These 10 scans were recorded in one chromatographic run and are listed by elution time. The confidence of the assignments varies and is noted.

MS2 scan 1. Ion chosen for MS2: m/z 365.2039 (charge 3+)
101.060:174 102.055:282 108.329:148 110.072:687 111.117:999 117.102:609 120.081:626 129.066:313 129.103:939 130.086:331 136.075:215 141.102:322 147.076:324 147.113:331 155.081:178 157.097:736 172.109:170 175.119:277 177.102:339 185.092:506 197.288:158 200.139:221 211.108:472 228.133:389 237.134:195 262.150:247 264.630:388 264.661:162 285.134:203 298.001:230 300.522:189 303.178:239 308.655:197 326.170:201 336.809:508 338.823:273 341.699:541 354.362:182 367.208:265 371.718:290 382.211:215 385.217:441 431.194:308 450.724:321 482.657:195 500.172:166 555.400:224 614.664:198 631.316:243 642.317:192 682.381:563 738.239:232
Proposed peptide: VQPSPTVHTK (55%)
Assigned peaks:
110.072,immonium H
129.103,y1-18
130.086,y1-17
147.113,y1
200.139,a2
211.108,b2-17
228.133,b2
341.699,y6^2
367.208,y3-18
385.217,y3
682.381,y6

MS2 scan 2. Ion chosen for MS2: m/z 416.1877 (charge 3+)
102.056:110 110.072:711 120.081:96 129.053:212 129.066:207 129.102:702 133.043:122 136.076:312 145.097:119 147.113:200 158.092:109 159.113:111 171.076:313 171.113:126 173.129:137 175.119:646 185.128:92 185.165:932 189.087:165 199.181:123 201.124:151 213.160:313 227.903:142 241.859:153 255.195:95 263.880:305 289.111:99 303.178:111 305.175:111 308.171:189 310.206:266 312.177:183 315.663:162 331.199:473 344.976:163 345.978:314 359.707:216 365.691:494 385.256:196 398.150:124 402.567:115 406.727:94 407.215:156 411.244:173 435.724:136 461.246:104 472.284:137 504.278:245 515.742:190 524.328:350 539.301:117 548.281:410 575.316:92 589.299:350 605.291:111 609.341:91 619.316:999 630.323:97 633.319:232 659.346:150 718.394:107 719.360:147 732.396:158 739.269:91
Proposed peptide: TDC(+57.02)SSSHSPIR (99%)
Assigned peaks:
110.072,immonium H
133.043,immonium C(cam)
158.092,y1-17
175.119,y1
189.087,a2
305.175,y5^2
385.256,y3
435.724,y8^2
472.284,y4
515.742,y9^2
609.341,y5

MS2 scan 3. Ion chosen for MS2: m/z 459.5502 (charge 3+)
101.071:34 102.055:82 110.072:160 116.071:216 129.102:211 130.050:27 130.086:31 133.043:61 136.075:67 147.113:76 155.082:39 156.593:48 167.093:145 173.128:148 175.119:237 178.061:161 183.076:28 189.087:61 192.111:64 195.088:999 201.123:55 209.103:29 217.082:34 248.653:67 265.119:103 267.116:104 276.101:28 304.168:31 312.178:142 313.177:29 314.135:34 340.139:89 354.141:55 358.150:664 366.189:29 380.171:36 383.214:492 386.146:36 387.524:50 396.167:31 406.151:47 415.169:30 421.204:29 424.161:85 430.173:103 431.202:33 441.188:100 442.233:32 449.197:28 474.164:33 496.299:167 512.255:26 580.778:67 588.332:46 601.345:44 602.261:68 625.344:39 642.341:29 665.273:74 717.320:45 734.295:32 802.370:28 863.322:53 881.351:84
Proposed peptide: no reliable match

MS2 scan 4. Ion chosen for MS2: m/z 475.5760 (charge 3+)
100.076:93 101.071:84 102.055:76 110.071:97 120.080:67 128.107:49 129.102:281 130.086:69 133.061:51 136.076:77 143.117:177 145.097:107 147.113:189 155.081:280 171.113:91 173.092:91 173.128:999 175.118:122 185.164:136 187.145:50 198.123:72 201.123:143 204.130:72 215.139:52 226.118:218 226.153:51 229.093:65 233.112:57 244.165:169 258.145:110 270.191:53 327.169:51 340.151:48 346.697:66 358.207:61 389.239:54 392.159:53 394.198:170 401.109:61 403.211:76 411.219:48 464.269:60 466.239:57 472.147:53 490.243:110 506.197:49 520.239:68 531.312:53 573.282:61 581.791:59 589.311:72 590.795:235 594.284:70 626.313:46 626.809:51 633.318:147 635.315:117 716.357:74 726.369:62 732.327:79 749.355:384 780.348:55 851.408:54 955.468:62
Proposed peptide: ATAPQTQHVSPMR picked at isotope +1 (90%)
Assigned peaks:
101.071,immonium Q
110.071,immonium H
145.097,a2
155.081,b2-18
173.092,b2
175.118,y1
226.118,b3-18
394.198,y10^3
403.211,y3
466.239,internal TQHV
490.243,y4
581.791,y10-18^2
589.311,y5
590.795,y10^2
626.313,y11^2
626.809,y11^2 iso1
726.369,y6
955.468,y8

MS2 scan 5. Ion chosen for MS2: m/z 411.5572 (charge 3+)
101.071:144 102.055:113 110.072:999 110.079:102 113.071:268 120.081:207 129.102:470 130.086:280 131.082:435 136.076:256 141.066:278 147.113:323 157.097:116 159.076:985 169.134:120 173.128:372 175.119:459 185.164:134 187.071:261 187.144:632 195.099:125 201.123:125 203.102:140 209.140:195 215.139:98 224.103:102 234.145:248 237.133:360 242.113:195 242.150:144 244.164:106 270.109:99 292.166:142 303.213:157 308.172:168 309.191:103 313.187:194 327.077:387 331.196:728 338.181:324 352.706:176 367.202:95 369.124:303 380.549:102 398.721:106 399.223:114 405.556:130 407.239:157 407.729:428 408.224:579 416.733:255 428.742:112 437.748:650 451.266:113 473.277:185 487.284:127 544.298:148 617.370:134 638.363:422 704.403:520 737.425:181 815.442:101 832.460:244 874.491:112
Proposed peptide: DATLQSSNLKR (99%)
Assigned peaks:
101.071,immonium Q
159.076,a2
175.119,y1
187.071,b2
270.109,b3-18
303.213,y2
309.191,y5^2
352.706,y6^2
405.556,precursor-18^3
407.729,y7-18^2
408.224,y7-17^2
416.733,y7^2
473.277,y8^2
617.370,y5
704.403,y6
815.442,y7-17
832.460,y7

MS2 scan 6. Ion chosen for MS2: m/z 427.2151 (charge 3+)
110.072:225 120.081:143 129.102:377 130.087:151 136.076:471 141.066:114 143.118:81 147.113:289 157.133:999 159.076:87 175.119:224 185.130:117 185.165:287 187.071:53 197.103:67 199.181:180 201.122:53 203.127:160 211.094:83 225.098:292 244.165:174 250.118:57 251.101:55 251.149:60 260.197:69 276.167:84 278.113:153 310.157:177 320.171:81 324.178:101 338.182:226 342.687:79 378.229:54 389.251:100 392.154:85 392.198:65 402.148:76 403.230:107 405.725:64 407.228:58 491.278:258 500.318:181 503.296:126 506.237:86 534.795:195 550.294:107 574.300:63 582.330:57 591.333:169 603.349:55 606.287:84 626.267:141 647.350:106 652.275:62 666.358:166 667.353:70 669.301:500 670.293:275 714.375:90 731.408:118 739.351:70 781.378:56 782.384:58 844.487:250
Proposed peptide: unknown

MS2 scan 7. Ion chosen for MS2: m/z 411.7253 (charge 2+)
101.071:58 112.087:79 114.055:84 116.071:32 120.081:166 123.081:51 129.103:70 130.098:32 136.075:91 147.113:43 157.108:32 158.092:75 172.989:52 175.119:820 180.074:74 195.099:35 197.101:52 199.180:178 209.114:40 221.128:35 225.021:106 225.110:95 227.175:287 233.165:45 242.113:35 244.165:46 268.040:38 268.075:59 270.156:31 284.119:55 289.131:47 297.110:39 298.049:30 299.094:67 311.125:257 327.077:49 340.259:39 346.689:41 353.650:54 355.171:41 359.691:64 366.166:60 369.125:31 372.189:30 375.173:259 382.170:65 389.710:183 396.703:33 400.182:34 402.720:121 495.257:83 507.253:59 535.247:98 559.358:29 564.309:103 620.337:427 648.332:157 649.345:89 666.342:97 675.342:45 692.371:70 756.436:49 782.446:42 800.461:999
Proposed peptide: no peptide assigned

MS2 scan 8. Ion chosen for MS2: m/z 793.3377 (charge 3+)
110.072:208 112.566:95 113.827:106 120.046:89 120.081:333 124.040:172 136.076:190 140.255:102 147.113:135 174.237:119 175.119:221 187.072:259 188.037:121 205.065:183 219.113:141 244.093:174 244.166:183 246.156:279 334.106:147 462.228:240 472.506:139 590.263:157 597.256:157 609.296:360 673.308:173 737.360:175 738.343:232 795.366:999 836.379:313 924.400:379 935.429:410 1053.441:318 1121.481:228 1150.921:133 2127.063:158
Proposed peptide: unassigned

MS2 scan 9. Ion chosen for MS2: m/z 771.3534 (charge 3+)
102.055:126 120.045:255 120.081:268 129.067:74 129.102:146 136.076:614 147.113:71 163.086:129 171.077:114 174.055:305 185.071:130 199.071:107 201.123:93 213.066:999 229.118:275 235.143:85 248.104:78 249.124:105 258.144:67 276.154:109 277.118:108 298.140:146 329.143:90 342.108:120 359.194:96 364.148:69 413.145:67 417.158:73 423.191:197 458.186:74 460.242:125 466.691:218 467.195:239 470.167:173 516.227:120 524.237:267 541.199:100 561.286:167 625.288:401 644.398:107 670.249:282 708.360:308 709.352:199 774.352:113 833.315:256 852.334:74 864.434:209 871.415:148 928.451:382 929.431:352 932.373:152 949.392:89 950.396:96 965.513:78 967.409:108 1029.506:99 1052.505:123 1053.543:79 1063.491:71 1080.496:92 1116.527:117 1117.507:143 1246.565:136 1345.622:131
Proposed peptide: no peptide assigned

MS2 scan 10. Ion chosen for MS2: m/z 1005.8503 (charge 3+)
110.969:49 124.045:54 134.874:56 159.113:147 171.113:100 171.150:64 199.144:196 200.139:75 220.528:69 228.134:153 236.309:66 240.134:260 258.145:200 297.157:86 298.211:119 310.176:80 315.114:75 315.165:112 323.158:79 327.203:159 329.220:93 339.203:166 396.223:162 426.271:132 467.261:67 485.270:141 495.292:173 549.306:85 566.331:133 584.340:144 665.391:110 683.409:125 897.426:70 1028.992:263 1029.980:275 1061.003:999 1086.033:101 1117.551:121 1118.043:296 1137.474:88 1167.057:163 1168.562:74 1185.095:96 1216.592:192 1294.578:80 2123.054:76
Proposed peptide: VASVQVVVIPC(+57.02)GITNALSEEDREALM(+15.99)AK (90%)
Assigned peaks:
171.113,b2
171.150,internal VV-28
199.144,internal VV
200.139,y2-18
228.134,internal VQ
240.134,b3-18
258.145,b3
297.157,internal SVQ-18
298.211,internal VVV
315.114,internal PC(+57.02)G
315.165,internal SVQ
327.203,internal VQV
339.203,b4-18
426.271,internal VQVV
467.261,b5-18
485.270,b5
549.306,y5
566.331,b6-18
584.340,b6
665.391,b7-18
683.409,b7
1061.003,y19^2
1117.551,y20^2
1118.043,y20^2 iso1

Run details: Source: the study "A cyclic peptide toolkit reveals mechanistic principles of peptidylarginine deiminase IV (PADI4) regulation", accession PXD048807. Biological source: Mus musculus. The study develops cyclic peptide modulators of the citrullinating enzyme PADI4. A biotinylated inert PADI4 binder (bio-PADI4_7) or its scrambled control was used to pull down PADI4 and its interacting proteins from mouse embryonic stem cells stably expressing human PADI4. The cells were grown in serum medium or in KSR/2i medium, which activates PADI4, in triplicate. Sample details: strain: E14 mouse embryonic stem cells; material: cell lysate; genotype: stable expression of human PADI4; extract: cyclic peptide pull-down. Protease for the digest: trypsin. The measurements used Q Exactive as the mass spectrometer and HCD for fragmentation.